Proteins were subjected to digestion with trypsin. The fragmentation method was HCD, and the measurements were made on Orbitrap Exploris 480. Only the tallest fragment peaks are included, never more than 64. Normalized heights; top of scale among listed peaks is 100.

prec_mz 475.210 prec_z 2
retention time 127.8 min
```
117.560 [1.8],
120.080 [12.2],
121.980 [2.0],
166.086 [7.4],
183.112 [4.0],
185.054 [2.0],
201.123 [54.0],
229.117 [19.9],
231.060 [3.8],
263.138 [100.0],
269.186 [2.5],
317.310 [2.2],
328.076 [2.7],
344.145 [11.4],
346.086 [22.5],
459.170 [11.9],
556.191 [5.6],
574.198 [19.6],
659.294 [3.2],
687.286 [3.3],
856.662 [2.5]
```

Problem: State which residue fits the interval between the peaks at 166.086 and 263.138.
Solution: The gap comes to 97.052. The residue that fits is proline (P), residue mass 97.053.

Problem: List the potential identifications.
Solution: DLDDDIPF
Estimated probability: 99%

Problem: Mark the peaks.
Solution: y2 = 263.138, a2 = 201.123, DDD internal = 346.086, b2 = 229.117, b5 = 574.198, immonium F = 120.080, b4 = 459.170, b3 = 344.145, y1 = 166.086, b5-H2O = 556.191, DD internal = 231.060, b6 = 687.286

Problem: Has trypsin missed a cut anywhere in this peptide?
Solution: The peptide contains none.